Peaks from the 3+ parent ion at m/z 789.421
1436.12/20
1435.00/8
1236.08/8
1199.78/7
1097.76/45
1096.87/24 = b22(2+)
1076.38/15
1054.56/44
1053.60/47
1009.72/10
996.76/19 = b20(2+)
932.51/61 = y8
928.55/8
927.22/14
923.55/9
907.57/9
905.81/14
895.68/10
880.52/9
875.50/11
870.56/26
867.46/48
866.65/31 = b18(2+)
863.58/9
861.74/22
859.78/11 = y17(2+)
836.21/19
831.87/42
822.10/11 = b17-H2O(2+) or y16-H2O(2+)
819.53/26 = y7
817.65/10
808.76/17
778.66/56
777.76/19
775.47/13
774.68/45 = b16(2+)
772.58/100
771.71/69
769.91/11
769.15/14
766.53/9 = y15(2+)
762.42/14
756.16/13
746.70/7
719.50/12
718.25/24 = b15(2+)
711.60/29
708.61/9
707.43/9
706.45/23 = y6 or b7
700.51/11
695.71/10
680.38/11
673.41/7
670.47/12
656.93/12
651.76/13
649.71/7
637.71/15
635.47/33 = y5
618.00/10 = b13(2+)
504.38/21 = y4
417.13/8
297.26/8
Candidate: FLFLGAGEAGTGIAEIIAMEISR (prob. 90%)
Monoisotopic mass: 2365.2352 Da; Intensity explained: 26%; Precursor neutral mass: 2365.241 Da

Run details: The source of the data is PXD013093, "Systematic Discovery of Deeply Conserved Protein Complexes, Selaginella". The sample was prepared from Selaginella moellendorffii. Conditions of this sample: run type: fraction series; material: green tissue; extract: native protein extract, size exclusion chromatography; fraction: SEC fraction 40. Proteins were subjected to digestion with trypsin. Instrument for these spectra: Orbitrap Fusion Lumos. Fragment tolerance: 0.5 m/z.